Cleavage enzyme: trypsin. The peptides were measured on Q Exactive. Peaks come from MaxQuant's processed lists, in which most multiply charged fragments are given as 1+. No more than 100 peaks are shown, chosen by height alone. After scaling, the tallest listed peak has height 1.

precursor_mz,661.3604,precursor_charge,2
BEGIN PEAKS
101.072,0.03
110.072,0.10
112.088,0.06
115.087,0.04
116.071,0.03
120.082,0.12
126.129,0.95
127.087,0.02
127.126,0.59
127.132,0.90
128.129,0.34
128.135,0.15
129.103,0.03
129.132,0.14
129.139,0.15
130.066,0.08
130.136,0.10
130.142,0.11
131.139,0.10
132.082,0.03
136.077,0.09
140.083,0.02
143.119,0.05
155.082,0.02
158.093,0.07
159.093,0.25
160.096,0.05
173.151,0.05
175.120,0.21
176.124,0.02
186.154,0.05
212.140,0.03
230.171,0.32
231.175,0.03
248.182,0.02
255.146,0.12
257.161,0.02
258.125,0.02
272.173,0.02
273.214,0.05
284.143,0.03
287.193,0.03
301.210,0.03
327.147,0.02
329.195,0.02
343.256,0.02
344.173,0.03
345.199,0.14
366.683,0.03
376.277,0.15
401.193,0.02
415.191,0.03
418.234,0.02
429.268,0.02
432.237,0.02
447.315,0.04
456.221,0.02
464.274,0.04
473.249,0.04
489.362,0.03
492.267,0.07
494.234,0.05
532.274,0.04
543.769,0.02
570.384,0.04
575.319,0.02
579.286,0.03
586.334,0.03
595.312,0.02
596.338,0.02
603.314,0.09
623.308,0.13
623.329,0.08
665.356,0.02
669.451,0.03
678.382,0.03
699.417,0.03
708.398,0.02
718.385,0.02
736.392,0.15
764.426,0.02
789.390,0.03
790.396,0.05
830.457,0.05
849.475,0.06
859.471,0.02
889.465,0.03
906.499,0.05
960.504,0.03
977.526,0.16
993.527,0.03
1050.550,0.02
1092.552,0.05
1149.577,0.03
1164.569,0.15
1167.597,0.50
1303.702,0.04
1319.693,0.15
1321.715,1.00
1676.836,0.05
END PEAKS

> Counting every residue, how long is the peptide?
Length: 10 residues.

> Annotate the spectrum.
R-NH3 immonium (112.09); F immonium (120.08); tag reporter (126.13); tag reporter (127.13); tag reporter (127.13); tag reporter (128.13); tag reporter (128.14); tag reporter (129.13); tag reporter (129.14); tag reporter (130.14); tag reporter (130.14); tag reporter (131.14); y1-NH3 (158.09); y1 (175.12); y1 isotope (176.12); intact tag (230.17); intact tag isotope (231.18); y2-NH3 (255.15); y2 (272.17); y3 (329.20); b1 (345.20); y5-NH3 (456.22); a2 (464.27); y5 (473.25); b2 (492.27); y6 (586.33); a3 (595.31); b3 (623.31); y7 (699.42); a4 (708.40); b4-H2O (718.39); b4 (736.39); y8 (830.46); b5 (849.48); b6 (906.50); y9-NH3 (960.50); y9 (977.53); b7 (993.53); b8 (1050.55); parent (1321.72)

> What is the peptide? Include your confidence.
(tmt)-DFMLLGSGPR
Conf.: 99%

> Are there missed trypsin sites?
Missed cleavages: none.